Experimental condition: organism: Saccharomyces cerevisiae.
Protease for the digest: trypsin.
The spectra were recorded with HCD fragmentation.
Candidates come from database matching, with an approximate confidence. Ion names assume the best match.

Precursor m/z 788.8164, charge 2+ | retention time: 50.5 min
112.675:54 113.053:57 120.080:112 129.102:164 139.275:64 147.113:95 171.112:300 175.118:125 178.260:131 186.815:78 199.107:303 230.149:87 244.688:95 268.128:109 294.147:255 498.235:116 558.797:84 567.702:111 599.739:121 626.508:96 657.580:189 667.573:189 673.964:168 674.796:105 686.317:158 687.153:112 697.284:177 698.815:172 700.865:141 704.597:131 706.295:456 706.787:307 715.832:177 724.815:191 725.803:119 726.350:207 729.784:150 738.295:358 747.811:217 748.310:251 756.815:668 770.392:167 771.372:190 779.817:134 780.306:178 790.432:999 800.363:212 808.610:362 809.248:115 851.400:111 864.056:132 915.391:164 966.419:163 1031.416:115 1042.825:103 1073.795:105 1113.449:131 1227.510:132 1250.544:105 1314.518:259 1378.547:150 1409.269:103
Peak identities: 147.113 y1 | 294.147 y2 | 498.235 y4 | 686.317 y6 | 800.363 y7 | 915.391 y8 | 1378.547 y12 | 738.295 y13++ | 199.107 b2 | 129.102 y1-H2O | 230.149 y2-CH4SO | 966.419 y9-CH4SO | 1113.449 y10-CH4SO | 1314.518 y12-CH4SO | 706.295 y13-CH4SO++ | 729.784 y13-NH3++ | 268.128 b3-H2O | 171.112 a2 | 756.815 p-CH4SO++ | 779.817 p-H2O++ | 780.306 p-NH3++ | 120.080 imm F
Best hit: TPSNM(+15.99)DDNTSGFM(+15.99)K (firm)
Mods: oxidation on M5 and oxidation on M13; Calculated monoisotopic mass: 1575.6181 Da; Error: +0.1 ppm; Explained intensity: 42%; Backbone bonds with an ion: 8 of 13; Residues whose order the peaks leave open: S3-D6, T9-S10, G11-F12